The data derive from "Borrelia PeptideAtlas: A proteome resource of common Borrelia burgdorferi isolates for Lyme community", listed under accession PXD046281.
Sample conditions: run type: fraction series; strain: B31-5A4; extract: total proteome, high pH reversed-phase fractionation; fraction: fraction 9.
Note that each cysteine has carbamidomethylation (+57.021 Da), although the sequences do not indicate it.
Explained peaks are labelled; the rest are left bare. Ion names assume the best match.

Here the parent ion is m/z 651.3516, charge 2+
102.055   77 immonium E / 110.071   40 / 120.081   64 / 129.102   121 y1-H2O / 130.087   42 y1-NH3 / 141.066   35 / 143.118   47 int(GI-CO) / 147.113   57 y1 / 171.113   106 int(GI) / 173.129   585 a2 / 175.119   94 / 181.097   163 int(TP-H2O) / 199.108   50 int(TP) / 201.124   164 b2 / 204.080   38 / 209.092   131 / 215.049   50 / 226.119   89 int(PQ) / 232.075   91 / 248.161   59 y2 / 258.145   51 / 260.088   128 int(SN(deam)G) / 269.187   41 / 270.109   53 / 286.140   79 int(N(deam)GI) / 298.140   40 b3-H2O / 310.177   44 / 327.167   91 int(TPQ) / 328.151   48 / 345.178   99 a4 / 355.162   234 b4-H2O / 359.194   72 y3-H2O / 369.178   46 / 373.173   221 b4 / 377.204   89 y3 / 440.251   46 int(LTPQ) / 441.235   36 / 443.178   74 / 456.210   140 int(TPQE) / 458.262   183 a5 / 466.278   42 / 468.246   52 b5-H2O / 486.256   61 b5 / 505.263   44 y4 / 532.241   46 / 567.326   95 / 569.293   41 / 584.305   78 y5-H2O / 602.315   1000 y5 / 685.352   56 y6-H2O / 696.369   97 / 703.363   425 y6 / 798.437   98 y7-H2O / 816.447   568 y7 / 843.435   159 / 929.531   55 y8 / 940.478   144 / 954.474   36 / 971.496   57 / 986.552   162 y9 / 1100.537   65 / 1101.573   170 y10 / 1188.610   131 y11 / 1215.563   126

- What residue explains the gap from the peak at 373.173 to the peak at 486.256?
  A residue mass of 113.084, that of leucine or isoleucine (L/I), matches the observed gap of 113.083.

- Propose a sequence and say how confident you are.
  LSN(deam)GILTPQETK (99%)

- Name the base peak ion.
  The ion y5 accounts for m/z 602.315: the last 5 residues (PQETK), charge 1+.